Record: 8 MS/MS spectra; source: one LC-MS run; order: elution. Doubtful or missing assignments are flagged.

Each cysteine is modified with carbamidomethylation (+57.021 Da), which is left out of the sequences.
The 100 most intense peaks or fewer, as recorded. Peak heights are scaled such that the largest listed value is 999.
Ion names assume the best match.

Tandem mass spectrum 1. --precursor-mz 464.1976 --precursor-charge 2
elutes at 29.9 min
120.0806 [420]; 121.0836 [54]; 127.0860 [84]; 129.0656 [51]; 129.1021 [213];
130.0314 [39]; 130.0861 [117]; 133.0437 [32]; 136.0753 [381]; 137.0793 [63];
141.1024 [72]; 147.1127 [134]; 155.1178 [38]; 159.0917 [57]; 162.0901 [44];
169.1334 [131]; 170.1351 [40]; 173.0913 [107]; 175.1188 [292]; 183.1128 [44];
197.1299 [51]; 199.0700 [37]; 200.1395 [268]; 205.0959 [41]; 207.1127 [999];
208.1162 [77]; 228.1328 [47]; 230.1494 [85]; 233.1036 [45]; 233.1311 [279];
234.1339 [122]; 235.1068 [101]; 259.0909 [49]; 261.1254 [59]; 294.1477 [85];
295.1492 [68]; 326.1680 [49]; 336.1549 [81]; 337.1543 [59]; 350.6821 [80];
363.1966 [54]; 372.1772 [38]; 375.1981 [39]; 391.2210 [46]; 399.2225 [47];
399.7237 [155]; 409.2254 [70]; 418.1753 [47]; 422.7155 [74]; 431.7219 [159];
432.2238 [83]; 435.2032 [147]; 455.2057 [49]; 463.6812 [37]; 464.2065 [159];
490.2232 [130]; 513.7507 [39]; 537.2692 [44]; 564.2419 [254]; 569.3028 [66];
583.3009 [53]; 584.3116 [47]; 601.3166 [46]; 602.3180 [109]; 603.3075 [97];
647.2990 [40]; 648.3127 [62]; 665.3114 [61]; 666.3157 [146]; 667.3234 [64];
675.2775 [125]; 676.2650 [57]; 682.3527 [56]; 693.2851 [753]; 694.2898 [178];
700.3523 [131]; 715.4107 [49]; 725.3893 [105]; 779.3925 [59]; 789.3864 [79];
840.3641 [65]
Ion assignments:
  207.1127 a2
  693.2851 y5
  120.0806 immonium F
  175.1188 y1
  564.2419 y4
  694.2898 y5 M+1
  435.2032 y3
  675.2775 y5-18
  235.1068 b2
  336.1549 a3
  208.1162 a2 M+1
  840.3641 y6
  676.2650 y5-17
  121.0836 immonium F M+1
  259.0909 internal EE
  418.1753 y3-17
Match: SFEEMER (prob. 0.98)

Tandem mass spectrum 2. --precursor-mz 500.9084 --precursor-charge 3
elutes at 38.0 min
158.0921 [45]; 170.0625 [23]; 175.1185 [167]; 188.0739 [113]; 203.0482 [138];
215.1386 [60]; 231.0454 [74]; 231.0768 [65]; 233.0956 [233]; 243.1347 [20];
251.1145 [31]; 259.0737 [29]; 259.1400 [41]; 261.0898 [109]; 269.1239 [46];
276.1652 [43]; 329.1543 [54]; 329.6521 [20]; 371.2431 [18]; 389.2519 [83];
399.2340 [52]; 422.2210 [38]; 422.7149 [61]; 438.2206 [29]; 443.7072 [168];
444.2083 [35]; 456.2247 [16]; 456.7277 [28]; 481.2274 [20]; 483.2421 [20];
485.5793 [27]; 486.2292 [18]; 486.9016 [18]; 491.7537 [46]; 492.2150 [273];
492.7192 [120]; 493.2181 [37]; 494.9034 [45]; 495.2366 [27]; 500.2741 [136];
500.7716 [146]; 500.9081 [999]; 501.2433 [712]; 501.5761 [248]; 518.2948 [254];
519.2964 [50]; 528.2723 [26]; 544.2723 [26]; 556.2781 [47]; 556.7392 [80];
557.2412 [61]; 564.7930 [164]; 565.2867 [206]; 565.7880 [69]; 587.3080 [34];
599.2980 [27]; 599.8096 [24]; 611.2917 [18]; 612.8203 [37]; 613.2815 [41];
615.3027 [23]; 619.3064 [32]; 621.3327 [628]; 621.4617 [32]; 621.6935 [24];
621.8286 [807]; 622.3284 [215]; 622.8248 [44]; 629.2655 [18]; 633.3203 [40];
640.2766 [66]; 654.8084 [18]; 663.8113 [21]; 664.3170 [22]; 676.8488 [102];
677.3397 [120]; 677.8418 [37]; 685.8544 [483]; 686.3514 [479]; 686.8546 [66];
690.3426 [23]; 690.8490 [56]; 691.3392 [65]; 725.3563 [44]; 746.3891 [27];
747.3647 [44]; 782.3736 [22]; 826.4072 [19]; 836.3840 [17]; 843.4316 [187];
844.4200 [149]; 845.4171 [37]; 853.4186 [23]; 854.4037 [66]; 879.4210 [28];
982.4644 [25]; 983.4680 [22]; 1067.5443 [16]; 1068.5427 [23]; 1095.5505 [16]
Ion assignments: -
Match: unknown

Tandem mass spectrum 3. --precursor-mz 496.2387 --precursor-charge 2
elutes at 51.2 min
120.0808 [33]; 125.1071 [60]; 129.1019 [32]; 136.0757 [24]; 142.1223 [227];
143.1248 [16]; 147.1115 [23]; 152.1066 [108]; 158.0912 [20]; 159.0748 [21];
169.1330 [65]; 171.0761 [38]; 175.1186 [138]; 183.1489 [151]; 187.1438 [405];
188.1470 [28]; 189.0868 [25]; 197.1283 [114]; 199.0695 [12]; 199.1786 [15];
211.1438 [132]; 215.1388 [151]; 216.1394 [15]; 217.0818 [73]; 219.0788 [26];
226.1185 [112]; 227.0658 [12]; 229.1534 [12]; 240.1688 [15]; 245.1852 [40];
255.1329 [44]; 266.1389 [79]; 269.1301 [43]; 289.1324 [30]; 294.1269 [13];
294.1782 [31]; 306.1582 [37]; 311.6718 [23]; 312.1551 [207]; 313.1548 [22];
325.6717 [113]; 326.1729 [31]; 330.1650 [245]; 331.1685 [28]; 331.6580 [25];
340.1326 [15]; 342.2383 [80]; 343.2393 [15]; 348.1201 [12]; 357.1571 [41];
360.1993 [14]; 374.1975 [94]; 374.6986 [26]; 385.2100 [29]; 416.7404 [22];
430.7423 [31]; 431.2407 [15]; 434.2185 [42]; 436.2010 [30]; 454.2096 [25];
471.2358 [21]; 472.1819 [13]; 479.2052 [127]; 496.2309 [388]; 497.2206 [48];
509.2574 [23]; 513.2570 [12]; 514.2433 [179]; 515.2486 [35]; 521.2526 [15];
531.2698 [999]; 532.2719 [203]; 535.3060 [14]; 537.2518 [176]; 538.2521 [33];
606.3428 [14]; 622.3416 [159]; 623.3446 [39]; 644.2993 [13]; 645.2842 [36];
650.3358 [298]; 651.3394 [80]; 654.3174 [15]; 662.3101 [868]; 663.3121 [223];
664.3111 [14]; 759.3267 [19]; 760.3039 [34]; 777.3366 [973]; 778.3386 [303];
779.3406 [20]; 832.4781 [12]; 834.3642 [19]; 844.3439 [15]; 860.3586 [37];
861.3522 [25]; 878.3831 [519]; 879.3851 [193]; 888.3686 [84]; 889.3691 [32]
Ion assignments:
  531.2698 y4
  777.3366 y6
  662.3101 y5
  878.3831 y7
  187.1438 a2
  778.3386 y6 M+1
  330.1650 b3
  663.3121 y5 M+1
  312.1551 b3-18
  532.2719 y4 M+1
  879.3851 y7 M+1
  514.2433 y4-17
  215.1388 b2
  175.1186 y1
  197.1283 b2-18
  226.1185 internal PQ
  266.1389 y4^2+
  217.0818 internal TD
  434.2185 y3
  357.1571 internal MPQ
  306.1582 y2
  645.2842 y5-17
  515.2486 y4-17 M+1
  760.3039 y6-17
  289.1324 y2-17
  331.1685 b3 M+1
  188.1470 a2 M+1
  189.0868 internal TD-28
  331.6580 y5^2+
  779.3406 y6 M+2
  158.0912 y1-17
  759.3267 y6-18
  216.1394 b2 M+1
  664.3111 y5 M+2
  472.1819 internal DMPQ
  513.2570 y4-18
  348.1201 internal TDM
  199.0695 internal TD-18
Match: LTDMPQMR (prob. 0.99)

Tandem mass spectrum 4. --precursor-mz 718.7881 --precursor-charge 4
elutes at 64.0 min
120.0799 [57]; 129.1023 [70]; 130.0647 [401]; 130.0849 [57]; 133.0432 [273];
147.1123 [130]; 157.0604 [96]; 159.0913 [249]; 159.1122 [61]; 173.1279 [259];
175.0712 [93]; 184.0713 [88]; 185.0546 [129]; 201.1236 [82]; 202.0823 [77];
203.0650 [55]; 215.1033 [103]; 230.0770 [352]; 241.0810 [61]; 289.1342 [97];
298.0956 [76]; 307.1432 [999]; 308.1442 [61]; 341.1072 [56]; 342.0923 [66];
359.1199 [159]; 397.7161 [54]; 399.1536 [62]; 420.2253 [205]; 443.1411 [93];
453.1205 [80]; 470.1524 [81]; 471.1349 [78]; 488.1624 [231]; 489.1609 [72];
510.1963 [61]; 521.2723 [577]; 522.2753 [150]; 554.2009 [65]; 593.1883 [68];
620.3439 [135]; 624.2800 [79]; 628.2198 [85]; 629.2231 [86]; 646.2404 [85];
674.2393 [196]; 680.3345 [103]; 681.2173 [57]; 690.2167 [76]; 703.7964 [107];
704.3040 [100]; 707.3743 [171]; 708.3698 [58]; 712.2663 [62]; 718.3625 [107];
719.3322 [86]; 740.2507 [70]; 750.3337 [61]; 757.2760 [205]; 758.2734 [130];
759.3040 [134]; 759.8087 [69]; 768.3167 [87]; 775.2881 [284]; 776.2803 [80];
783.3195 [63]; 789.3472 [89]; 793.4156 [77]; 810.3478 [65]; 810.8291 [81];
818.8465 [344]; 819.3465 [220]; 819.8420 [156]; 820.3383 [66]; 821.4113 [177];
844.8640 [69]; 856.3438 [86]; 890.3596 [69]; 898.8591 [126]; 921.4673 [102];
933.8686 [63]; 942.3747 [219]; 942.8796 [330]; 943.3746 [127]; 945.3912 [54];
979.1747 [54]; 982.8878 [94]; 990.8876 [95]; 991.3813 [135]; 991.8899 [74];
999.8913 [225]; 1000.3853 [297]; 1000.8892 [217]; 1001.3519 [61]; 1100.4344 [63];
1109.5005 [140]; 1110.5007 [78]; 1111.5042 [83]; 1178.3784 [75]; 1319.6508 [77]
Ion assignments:
  307.1432 y2
  521.2723 y4
  230.0770 b2
  818.8465 y13^2+
  942.8796 y15^2+ M+1
  1000.3853 y16^2+ M+1
  775.2881 b6
  133.0432 immonium C(cam)
  173.1279 internal TV-28
  159.0913 immonium W
  488.1624 b4
  999.8913 y16^2+
  819.3465 y13^2+ M+1
  942.3747 y15^2+
  1000.8892 y16^2+ M+2
  757.2760 b6-18
  420.2253 y3
  674.2393 b5
  821.4113 y7
  707.3743 y6
  359.1199 b3
  819.8420 y13^2+ M+2
  522.2753 y4 M+1
  1109.5005 y9
  620.3439 y5
  991.3813 y16-17^2+
  759.3040 y12-18^2+
  147.1123 y1
  758.2734 b6-18 M+1
  185.0546 internal DS-18
  943.3746 y15^2+ M+2
  898.8591 y14^2+
  703.7964 y11^2+
  215.1033 internal VD
  704.3040 y11^2+ M+1
  289.1342 y2-18
  990.8876 y16-18^2+
  175.0712 internal DS-28
  768.3167 y12^2+
  856.3438 b7-18
  646.2404 a5
  1111.5042 y9 M+2
  201.1236 internal TV
  470.1524 b4-18
  471.1349 b4-17
  1110.5007 y9 M+1
  202.0823 a2
  298.0956 internal CH
  991.8899 y16-17^2+ M+1
  489.1609 b4 M+1
  129.1023 y1-18
  759.8087 y12-18^2+ M+1
  890.3596 y14-17^2+
  820.3383 y13^2+ M+3
  342.0923 b3-17
  933.8686 y15-17^2+
  308.1442 y2 M+1
  130.0849 y1-17
  341.1072 b3-18
  203.0650 internal DS
Match: N[Deamidated]NEEWTVDSCTECHCQNSVTICK (prob. 0.70) or NN[Deamidated]EEWTVDSCTECHCQNSVTICK (prob. 0.25)
Positional isomers that this scan does not fully resolve.

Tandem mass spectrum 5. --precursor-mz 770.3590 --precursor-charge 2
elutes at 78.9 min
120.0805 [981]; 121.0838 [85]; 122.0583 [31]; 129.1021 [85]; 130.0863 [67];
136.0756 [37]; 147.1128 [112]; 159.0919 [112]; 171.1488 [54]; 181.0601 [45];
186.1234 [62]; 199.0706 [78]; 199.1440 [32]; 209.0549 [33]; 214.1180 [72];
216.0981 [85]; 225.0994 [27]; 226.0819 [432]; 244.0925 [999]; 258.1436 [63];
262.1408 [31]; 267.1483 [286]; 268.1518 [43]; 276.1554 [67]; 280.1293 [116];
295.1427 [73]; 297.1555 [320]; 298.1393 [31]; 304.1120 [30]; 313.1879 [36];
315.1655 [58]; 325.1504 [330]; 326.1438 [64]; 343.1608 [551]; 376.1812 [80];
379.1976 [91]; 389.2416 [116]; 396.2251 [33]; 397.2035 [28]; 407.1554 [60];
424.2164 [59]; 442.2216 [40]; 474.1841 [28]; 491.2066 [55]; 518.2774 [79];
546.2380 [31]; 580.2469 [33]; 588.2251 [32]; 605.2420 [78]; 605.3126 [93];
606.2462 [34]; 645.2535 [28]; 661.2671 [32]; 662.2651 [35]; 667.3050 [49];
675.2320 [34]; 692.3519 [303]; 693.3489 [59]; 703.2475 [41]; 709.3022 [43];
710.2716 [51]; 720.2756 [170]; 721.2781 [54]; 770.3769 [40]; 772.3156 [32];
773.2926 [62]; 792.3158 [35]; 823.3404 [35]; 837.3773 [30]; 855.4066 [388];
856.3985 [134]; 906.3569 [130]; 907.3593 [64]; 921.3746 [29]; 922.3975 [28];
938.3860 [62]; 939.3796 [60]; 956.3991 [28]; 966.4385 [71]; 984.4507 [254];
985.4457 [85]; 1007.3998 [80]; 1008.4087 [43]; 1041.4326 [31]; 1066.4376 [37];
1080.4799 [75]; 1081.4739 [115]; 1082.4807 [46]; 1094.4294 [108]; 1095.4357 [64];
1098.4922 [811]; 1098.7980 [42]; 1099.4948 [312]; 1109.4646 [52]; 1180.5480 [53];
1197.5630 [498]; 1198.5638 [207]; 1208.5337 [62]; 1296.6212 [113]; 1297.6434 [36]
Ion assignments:
  244.0925 b2
  1098.4922 y9
  343.1608 b3
  1197.5630 y10
  226.0819 b2-18
  855.4066 y7
  325.1504 b3-18
  1099.4948 y9 M+1
  692.3519 y6
  984.4507 y8
  1198.5638 y10 M+1
  389.2416 y3
  1081.4739 y9-17
  1296.6212 y11
  147.1128 y1
  605.3126 y5
  129.1021 y1-18
  985.4457 y8 M+1
  216.0981 a2
  518.2774 y4
  1080.4799 y9-18
  214.1180 internal NV
  966.4385 y8-18
  276.1554 y2
  130.0863 y1-17
  258.1436 y2-18
  186.1234 internal NV-28
  407.1554 internal NEY
  424.2164 b4-18
  693.3489 y6 M+1
  315.1655 a3
  171.1488 internal VV-28
  667.3050 b6-18
  1082.4807 y9-17 M+1
  136.0756 immonium Y
  313.1879 internal NVV
  199.1440 internal VV
  304.1120 internal SSE
Match: ENVVNEYSSELEK (prob. 0.99)

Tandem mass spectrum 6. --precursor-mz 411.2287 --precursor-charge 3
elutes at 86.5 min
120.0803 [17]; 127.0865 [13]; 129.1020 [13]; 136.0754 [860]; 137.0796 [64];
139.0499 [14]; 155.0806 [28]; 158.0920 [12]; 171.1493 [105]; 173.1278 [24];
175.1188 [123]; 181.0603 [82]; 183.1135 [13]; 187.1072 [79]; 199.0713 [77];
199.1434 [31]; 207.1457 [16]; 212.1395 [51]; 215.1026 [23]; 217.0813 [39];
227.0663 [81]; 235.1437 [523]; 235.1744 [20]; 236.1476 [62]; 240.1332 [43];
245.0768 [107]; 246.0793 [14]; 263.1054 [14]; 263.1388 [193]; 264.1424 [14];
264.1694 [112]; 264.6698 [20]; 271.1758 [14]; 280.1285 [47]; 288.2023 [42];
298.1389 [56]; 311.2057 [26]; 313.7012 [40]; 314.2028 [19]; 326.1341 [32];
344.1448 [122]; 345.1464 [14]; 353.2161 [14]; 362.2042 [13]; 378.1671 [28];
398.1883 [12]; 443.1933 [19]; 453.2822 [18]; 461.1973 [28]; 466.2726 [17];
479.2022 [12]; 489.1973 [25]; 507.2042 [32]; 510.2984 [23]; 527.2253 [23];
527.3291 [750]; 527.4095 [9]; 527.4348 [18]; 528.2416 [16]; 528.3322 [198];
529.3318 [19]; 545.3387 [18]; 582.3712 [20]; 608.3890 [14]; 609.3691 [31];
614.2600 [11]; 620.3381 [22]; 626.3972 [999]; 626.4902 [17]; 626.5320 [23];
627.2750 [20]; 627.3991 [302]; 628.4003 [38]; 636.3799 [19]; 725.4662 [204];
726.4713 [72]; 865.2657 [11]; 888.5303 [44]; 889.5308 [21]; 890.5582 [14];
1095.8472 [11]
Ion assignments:
  626.3972 y6
  136.0754 immonium Y
  527.3291 y5
  235.1437 internal VY-28
  725.4662 y7
  263.1388 internal VY
  175.1188 y1
  344.1448 b3
  264.1694 y5^2+
  245.0768 b2
  171.1493 internal VV-28
  227.0663 b2-18
  187.1072 internal DV-28
  726.4713 y7 M+1
  137.0796 immonium Y M+1
  236.1476 internal VY-28 M+1
  888.5303 y8
  240.1332 internal VGT[Dehydrated]
  288.2023 y2
  313.7012 y6^2+
  217.0813 a2
  326.1341 b3-18
  507.2042 b4
  199.1434 internal VV
  609.3691 y6-17
  378.1671 internal DVY
  489.1973 b4-18
  510.2984 y5-17
  215.1026 internal DV
  889.5308 y8 M+1
  264.6698 y5^2+ M+1
  314.2028 y6^2+ M+1
  453.2822 y4-17
  271.1758 y2-17
  608.3890 y6-18
  264.1424 internal VY M+1
  345.1464 b3 M+1
  246.0793 b2 M+1
  353.2161 internal GT[Dehydrated]VL
  362.2042 internal VYV
  183.1135 internal T[Dehydrated]V
  158.0920 y1-17
Match: EDVYVVGT[Dehydrated]VLR (prob. 0.85)

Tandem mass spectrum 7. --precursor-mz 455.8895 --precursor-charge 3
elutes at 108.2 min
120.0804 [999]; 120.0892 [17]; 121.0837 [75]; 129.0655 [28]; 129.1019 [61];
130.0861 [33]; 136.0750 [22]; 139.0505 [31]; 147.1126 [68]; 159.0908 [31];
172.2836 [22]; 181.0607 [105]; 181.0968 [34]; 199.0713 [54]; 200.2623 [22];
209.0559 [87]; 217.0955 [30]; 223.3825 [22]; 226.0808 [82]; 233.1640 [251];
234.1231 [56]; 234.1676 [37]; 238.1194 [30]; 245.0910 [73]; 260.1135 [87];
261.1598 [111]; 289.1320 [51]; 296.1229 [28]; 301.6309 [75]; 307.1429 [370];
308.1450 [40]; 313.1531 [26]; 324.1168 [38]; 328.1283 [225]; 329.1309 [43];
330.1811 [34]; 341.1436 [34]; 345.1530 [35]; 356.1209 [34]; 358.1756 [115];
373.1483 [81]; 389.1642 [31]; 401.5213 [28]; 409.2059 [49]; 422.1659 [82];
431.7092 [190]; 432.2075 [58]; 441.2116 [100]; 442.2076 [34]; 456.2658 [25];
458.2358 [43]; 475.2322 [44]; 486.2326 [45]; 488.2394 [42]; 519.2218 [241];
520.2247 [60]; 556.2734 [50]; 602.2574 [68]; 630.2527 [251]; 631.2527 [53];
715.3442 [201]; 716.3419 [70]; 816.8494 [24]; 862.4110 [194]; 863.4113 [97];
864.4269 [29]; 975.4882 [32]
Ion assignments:
  120.0804 immonium F
  307.1429 y2
  233.1640 internal FL-28
  519.2218 y4
  715.3442 y6
  862.4110 y7
  431.7092 y7^2+
  358.1756 y6^2+
  261.1598 internal FL
  863.4113 y7 M+1
  260.1135 y4^2+
  226.0808 b2-18
  422.1659 y3
  373.1483 b3-18
  301.6309 y5^2+
  121.0837 immonium F M+1
  716.3419 y6 M+1
  602.2574 y5
  147.1126 y1
  129.1019 y1-18
  520.2247 y4 M+1
  432.2075 y7^2+ M+1
  289.1320 y2-18
  409.2059 internal LT[Dehydrated]PD
  486.2326 b4-18
  308.1450 y2 M+1
  234.1676 internal FL-28 M+1
  181.0968 internal T[Dehydrated]P
  130.0861 y1-17
  975.4882 y8
  296.1229 internal T[Dehydrated]PD
Match: ENFLFLT[Dehydrated]PDCK (prob. 0.90)

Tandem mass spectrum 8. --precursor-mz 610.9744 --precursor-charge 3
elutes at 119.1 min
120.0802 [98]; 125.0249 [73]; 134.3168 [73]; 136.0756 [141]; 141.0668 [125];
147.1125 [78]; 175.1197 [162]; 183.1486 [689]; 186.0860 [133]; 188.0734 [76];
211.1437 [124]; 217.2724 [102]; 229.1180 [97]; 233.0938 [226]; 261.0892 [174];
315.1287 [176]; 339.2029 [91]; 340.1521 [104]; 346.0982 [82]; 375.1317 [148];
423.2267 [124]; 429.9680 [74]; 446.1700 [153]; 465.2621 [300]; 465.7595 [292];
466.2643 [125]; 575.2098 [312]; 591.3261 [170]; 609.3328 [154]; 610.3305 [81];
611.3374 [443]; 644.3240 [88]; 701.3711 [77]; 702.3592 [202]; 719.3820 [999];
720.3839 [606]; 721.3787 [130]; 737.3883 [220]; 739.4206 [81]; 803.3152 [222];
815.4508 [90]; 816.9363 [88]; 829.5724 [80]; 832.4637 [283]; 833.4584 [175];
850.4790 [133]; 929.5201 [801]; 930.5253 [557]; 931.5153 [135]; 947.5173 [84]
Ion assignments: -
Match: unassigned

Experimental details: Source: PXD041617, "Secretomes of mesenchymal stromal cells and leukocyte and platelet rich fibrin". The origin of the sample is Homo sapiens. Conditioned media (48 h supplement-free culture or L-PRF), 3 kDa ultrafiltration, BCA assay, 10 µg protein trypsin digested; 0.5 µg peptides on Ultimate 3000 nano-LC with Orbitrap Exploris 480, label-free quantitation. Sample conditions: material: L-PRF conditioned medium; extract: conditioned medium, 3 kDa ultrafiltration. The digesting enzyme was trypsin. Fragmentation used: HCD.